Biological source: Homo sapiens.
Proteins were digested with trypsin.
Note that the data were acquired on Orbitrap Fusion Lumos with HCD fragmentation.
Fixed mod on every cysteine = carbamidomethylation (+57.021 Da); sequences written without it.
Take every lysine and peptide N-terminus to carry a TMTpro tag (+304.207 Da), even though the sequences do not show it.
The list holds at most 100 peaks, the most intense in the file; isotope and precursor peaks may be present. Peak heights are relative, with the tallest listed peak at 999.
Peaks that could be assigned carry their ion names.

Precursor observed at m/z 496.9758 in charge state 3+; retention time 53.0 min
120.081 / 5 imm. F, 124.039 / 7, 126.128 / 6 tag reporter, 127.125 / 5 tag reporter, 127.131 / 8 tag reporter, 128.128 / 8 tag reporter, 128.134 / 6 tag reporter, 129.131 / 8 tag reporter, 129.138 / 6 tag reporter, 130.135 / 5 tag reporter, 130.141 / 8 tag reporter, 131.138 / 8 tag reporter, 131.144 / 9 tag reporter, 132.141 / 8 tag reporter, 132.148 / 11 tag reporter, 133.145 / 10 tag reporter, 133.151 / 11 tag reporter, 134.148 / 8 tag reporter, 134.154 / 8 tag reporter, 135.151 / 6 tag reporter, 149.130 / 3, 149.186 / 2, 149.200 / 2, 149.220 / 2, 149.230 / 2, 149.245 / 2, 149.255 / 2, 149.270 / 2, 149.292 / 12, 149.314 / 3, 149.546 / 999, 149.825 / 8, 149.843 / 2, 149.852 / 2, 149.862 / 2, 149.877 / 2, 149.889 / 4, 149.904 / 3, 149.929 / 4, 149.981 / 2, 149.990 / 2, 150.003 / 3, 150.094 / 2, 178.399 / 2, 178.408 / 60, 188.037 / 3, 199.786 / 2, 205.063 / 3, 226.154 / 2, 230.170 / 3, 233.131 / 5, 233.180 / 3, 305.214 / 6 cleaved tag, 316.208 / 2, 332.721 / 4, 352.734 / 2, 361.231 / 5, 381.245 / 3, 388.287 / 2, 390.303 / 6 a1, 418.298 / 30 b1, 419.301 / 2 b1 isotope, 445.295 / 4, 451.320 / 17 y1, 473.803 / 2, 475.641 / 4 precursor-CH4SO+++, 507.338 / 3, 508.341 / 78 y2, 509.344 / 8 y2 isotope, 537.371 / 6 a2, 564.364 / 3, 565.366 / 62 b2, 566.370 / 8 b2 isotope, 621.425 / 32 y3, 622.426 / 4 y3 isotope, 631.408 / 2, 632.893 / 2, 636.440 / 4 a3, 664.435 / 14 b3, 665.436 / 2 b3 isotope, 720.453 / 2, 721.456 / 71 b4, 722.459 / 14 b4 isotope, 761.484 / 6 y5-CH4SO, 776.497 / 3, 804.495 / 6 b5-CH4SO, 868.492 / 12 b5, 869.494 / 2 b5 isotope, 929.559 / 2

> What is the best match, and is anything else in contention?
LFVGM(ox)LGK
Certainty: confident, 99%
Other candidates: none in contention